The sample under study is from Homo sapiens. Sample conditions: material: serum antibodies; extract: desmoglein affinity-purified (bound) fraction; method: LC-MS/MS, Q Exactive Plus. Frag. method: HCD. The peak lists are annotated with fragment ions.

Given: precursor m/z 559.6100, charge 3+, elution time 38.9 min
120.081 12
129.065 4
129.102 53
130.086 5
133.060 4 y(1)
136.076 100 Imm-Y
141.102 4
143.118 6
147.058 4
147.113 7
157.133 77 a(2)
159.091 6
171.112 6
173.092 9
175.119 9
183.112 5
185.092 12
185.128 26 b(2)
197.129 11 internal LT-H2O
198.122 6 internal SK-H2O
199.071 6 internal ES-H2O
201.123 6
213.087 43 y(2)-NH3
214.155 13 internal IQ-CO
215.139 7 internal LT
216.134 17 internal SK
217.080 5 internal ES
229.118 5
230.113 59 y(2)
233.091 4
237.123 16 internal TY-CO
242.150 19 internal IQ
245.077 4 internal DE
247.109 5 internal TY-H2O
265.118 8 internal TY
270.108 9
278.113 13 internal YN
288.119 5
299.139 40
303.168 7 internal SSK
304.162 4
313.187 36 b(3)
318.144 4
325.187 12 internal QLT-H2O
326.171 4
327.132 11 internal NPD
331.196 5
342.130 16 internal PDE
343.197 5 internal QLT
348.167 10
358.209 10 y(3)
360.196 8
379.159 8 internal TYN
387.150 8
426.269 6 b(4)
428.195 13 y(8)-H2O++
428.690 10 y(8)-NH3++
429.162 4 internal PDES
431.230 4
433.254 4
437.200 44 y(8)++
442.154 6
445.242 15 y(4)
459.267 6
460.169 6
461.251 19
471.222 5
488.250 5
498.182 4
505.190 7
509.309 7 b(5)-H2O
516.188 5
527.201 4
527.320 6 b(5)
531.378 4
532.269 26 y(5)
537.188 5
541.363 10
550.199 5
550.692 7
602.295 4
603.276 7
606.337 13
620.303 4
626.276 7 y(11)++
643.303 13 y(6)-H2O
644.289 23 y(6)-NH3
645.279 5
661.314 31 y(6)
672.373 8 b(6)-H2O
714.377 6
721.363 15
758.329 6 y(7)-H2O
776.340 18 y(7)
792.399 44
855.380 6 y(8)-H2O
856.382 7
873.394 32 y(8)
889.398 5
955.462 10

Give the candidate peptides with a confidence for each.
AIQLTYNPDESSKPN
Confidence in the match: very strong, 99%
Other possibilities: none found

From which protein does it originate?
Fibrinogen gamma chain (FGG, P02679), residues 89 to 103.